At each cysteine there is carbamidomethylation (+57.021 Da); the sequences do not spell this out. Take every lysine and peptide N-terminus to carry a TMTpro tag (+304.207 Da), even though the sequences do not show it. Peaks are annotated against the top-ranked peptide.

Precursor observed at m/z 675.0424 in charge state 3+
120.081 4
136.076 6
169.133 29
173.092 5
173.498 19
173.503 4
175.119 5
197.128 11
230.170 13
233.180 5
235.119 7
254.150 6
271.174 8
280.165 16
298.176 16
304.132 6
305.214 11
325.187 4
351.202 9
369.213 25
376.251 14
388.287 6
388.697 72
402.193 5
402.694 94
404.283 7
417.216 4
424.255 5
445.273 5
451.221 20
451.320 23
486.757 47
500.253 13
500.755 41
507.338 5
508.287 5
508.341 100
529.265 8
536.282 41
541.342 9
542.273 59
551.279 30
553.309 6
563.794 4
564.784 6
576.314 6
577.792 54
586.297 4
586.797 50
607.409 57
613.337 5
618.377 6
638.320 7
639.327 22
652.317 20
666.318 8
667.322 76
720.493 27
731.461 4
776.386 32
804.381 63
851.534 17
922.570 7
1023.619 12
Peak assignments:
508.341  y2
402.694  b4 2+
667.322  b3
804.381  b4
542.273  b7-H2O 2+
607.409  y3
577.792  b8-H2O 2+
586.797  b8 2+
500.755  b6 2+
536.282  b2
776.386  a4
551.279  b7 2+
169.133  internal-PV-CO
720.493  y4
369.213  internal-PVTA
451.320  y1
639.327  a3
652.317  b9 2+
451.221  b5 2+
851.534  y5
298.176  internal-PVT
280.165  internal-PVT-H2O
376.251  b1
500.253  internal-PVTAM
1023.619  y7
305.214  intact tag
197.128  internal-PV
922.570  y6
235.119  internal-HP
304.132  internal-TAM
508.287  a2
613.337  internal-PVTAML
173.092  internal-TA
417.216  internal-TAML
Best hit: ACMHPVTAMLVGK - 99%
Modified residues: only the fixed ones; Formula: C76[13C]14H153N19[15N]4O22S3; Calculated mass: 2022.1074 Da; Matched intensity: 77%; Stretches of unproven order: none

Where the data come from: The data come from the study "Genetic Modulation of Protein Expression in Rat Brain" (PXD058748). Organism of origin: Rattus norvegicus. Experimental condition: material: whole brain. Proteolytic enzyme: trypsin. MS instrument: Orbitrap Fusion | fragmentation: HCD.